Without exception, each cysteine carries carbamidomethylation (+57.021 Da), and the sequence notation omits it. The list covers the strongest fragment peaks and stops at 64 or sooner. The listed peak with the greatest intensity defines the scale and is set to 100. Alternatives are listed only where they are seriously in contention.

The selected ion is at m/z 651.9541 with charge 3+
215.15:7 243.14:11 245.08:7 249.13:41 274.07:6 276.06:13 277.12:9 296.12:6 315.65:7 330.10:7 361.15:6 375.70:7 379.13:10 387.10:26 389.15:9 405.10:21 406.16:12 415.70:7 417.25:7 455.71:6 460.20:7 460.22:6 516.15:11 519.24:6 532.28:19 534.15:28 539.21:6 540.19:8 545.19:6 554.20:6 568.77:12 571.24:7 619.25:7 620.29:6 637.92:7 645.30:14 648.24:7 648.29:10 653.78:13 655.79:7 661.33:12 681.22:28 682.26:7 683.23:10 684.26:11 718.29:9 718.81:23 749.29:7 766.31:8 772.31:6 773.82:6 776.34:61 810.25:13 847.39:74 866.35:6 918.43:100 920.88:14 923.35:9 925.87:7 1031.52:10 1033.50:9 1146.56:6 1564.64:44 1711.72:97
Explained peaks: 243.14 b2, 276.06 internal-CD, 277.12 internal-EF, 387.10 internal-ECD-H2O, 389.15 internal-CDI, 405.10 internal-ECD, 406.16 internal-EFE, 417.25 y3, 519.24 b4, 532.28 y4, 571.24 y14+++, 620.29 a5, 648.29 b5, 653.78 y11++, 661.33 y5, 773.82 y13-H2O++, 776.34 y6, 847.39 y7, 918.43 y8, 920.88 y15++, 923.35 b7, 1031.52 y9, 1146.56 y10, 1564.64 y13, 1711.72 y14
ID: IEFEECDIAAN(deam)EDNRK, near certain, 99%
Precursor error: -0.9 ppm; Cleavages seen: 13 of 15; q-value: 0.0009

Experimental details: The digesting enzyme was trypsin. Instrument used: timsTOF Pro.